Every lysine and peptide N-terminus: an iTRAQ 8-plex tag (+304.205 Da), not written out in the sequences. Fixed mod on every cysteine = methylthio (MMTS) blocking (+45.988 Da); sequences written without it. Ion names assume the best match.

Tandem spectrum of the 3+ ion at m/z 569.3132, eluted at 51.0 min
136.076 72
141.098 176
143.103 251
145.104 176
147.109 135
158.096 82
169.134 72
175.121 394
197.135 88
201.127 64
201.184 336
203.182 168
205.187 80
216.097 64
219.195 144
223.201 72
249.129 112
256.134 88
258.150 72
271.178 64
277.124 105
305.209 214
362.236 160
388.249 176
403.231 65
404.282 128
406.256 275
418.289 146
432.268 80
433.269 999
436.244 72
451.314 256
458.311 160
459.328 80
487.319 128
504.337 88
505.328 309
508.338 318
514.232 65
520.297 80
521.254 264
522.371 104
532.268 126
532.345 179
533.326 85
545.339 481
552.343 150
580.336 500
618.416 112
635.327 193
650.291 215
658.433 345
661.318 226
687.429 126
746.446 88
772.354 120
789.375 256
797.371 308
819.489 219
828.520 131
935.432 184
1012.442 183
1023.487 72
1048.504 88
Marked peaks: 175.12 (y1+) | 271.18 (y2-NH3+) | 305.21 (tag ion) | 406.26 (b1+) | 458.31 (y4+) | 520.30 (b2+) | 545.34 (y5+) | 635.33 (b3+) | 658.43 (y6+) | 828.52 (y8+) | 935.43 (b6+) | 1048.50 (b7+)
Sequence: TNDQDGLISGILR
Chance of being right: 90%
Chemical formula: C65[13C]7H124N21[15N]O25
Monoisotopic mass: 1704.9313 Da
Precursor mass error: -7.9 ppm
Intensity explained: 23%
Bonds covered: 9 of 12
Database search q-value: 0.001
From protein: TBC1 domain family member 15 (TBC1D15, Q8TC07)
Protein's organism: Homo sapiens
Precursor neutral mass: 1704.918 Da
Stretches of unproven order: Q4-D5, G10-L12

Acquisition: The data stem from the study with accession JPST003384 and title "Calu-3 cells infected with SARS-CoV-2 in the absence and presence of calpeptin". The sample was prepared from Homo sapiens. Sample conditions: strain: Calu-3; material: cells. The digesting enzyme was trypsin. Measurements were performed with TripleTOF 5600 as the instrument.